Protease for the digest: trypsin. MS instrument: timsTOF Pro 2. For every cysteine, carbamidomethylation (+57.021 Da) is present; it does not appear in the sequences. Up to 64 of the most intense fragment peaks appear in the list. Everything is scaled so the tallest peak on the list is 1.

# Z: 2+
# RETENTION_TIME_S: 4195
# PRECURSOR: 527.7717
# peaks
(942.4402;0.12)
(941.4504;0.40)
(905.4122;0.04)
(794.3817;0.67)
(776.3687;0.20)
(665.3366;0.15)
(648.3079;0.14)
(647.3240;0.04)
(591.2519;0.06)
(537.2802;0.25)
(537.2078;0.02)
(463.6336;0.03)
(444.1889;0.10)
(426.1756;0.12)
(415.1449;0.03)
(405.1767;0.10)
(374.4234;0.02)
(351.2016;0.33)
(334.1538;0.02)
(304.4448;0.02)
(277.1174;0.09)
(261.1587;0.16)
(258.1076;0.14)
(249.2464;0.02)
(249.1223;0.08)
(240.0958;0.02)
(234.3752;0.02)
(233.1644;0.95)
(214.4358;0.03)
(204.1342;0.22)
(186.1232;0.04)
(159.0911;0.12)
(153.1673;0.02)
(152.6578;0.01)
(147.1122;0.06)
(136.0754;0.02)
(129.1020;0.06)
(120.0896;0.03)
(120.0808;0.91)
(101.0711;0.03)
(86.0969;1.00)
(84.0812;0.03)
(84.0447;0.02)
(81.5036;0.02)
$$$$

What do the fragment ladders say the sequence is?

The precursor at m/z 527.7717, charge 2+, has a neutral mass of 1053.529 Da.

y series, reading in from the C-terminus, initial value water plus a proton (19.018):
y1 147.1122: +128.0944 = K
y2 204.1342: +57.0220 = G
y3 351.2016: +147.0674 = F
y4 537.2802: +186.0786 = W
y5 665.3366: +128.0564 = Q
y6 794.3817: +129.0451 = E
y7 941.4504: +147.0687 = F
MH+ exceeds the last y ion by 113.09, corresponding to L/I

The peptide comes out as LFEQWFGK, calculated mass 1053.528 Da. Caveat: nothing in these steps tells L from I.

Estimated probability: 99%
Annotation: 147.1122 -> y1, 204.1342 -> y2, 351.2016 -> y3, 537.2802 -> y4, 665.3366 -> y5, 794.3817 -> y6, 941.4504 -> y7, 261.1587 -> b2, 129.1020 -> y1-H2O, 186.1232 -> y2-H2O, 648.3079 -> y5-NH3, 776.3687 -> y6-H2O, 233.1644 -> a2, 240.0958 -> internal EQ-H2O, 249.1223 -> internal FE-CO, 258.1076 -> internal EQ, 277.1174 -> internal FE, 334.1538 -> internal WF, 405.1767 -> internal FEQ, 426.1756 -> internal EQW-H2O, 444.1889 -> internal EQW, 591.2519 -> internal FEQW, 84.0447 -> Imm-E-H2O, 84.0812 -> Imm-K-NH3, 86.0969 -> Imm-L/I, 101.0711 -> Imm-Q, 120.0808 -> Imm-F, 159.0911 -> Imm-W